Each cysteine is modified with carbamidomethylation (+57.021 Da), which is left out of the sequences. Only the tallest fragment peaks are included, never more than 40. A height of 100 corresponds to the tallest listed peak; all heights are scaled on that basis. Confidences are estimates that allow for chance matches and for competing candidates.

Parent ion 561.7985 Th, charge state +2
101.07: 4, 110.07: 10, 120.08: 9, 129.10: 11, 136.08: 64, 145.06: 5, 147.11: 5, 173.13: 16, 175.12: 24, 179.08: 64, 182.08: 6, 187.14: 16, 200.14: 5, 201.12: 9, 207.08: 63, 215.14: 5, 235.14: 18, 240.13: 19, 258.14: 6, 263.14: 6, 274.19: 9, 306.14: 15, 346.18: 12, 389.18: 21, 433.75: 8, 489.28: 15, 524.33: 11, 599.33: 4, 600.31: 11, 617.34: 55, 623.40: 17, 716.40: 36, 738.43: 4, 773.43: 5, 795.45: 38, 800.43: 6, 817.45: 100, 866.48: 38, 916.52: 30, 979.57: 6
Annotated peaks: 175.12 y1; 274.19 y2; 489.28 y4; 617.34 y5; 716.40 y6; 817.45 y7; 916.52 y8; 207.08 b1; 306.14 b2; 599.33 y5-H2O; 600.31 y5-NH3; 800.43 y7-NH3; 389.18 b3-H2O; 179.08 a1; 173.13 internal-VT-CO; 201.12 internal-VT; 101.07 imm Q; 136.08 imm Y
Plausible peptides:
  [Carbamyl]-YVTVQNTVR (prob. 90%)
Modified residues: carbamylation on the N-terminus
Monoisotopic mass: 1121.5829 Da
Mass error: -0.4 ppm
Backbone bonds with an ion: 7 of 8
Observed mass: 1121.582 Da

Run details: Biological source: Mus musculus. Biotinylated probe pulldowns from NIH3T3 cell lysates; on-bead reduction, alkylation and trypsin digestion; C18 stage-tip desalting; TMT6/TMT10 labelling or label-free; Orbitrap Eclipse with real-time search and Q Exactive HF. Experimental condition: strain: NIH3T3; material: cell lysate; extract: biotinylated 20(S)-hydroxycholesterol probe pulldown. Protease for the digest: trypsin. The data were collected using HCD fragmentation.